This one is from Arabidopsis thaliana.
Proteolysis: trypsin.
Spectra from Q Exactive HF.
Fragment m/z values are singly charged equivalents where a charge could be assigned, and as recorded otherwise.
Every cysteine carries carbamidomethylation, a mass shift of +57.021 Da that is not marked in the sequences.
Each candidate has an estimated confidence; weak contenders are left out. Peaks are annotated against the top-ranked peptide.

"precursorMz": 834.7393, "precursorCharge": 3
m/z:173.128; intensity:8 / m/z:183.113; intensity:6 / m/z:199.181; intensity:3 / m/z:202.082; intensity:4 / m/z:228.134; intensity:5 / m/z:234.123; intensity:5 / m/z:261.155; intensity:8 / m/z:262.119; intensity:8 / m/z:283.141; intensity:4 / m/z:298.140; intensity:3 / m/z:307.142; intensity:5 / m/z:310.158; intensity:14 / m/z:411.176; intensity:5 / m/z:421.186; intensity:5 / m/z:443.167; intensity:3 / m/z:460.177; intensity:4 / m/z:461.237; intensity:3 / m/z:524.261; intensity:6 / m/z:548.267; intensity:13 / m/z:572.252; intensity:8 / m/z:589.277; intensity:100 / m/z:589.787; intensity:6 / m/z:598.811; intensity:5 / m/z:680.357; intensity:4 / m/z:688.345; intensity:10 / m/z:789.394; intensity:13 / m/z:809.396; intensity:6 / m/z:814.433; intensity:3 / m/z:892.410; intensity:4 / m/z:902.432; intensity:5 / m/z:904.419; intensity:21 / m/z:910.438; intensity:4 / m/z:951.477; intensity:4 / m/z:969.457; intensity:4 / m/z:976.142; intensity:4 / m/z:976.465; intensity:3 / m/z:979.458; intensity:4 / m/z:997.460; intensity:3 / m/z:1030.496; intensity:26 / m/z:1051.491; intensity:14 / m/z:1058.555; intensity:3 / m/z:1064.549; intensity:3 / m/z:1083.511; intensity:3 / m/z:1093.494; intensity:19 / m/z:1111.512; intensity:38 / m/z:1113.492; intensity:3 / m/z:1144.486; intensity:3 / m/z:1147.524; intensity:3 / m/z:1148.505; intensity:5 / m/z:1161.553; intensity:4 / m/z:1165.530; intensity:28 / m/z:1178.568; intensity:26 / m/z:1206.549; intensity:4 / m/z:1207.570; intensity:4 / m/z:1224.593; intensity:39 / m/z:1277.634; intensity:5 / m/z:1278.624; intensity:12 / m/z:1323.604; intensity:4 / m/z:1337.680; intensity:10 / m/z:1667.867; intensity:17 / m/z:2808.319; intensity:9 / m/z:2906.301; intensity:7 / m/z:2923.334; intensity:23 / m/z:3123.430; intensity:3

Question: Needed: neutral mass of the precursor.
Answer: With 1.00728 as the proton mass, (m/z − 1.00728) × 3 = 2501.196 Da.

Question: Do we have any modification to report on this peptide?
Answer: No, nothing to report.

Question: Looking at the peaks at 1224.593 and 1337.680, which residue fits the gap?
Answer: It works out to 113.087, which fits leucine or isoleucine (L/I) (residue mass 113.084).

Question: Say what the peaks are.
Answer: 307.142 y2 +CK, 421.186 y3 +N, 589.277 y5 +PA, 688.345 y6 +V, 789.394 y7 +T, 904.419 y8 +D, 1051.491 y9 +F, 1165.530 y10 +N, 1278.624 y11 +I, 411.176 b3 +SWH, 524.261 b4 +L, 680.357 b6 +GV, 809.396 b7 +E, 910.438 b8 +T, 997.460 b9 +S, 1111.512 b10 +N, 1224.593 b11 +I, 1337.680 b12 +I, 1178.568 b21(2+), 572.252 y5-17, 1147.524 y10-18, 1148.505 y10-17, 979.458 b9-18, 1093.494 b10-18, 1207.570 b11-17, 202.082 internal-SN, 228.134 internal-NI, 234.123 internal-NF-28, 262.119 internal-NF, 283.141 internal-PAN, 443.167 internal-PANC

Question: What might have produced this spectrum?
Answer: SWHLGVETSNIINFDTVPANCK (prob. 99%)

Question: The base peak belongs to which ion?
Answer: The signal at m/z 589.277 is annotated y5: the last 5 residues (PANCK), charge 1+.

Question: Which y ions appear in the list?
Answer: y2, y3, y5, y6, y7, y8, y9, y10 and y11.